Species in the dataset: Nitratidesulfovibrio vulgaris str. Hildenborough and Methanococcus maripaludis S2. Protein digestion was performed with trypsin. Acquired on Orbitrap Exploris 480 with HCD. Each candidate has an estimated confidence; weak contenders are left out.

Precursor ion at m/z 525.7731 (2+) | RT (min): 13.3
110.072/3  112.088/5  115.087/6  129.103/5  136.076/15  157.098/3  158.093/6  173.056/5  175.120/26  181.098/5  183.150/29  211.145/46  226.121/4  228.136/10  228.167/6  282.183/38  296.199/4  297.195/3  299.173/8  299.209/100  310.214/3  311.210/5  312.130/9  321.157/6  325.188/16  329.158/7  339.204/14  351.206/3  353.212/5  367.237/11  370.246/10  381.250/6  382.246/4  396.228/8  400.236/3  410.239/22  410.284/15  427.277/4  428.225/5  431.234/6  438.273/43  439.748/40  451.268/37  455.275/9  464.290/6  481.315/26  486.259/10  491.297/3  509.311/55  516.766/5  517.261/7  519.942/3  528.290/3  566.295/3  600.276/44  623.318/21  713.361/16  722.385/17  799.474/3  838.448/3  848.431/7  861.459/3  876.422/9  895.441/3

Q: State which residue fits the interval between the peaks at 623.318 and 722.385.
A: A difference of 99.067 is observed; it matches valine (V), residue mass 99.068.

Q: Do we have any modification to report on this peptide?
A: The answer is no.

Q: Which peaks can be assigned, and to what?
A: y1 at 175.12 | y3 at 451.27 | y4 at 566.30 | y5 at 623.32 | y6 at 722.39 | y7++ at 439.75 | b2 at 173.06 | b3 at 329.16 | b4 at 428.23 | b6 at 600.28 | b7 at 713.36 | b8 at 876.42 | y1-NH3 at 158.09 | y2-NH3 at 321.16 | y7-NH3 at 861.46 | y7-NH3++ at 431.23 | b3-NH3 at 312.13 | a8 at 848.43 | precursor-H2O++ at 516.77 | precursor-NH3++ at 517.26 | immonium R-NH3 at 112.09 | immonium Y at 136.08

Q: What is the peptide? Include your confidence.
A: GDRVGDLYR, firm, 99%

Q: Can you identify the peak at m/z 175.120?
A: Ion y1 is the peak at m/z 175.120: the last residue (R), charge 1+.

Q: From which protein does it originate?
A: Amino acid ABC transporter, periplasmic-binding protein (DVU_0712, Q72E67, Nitratidesulfovibrio vulgaris), residues 354 to 362.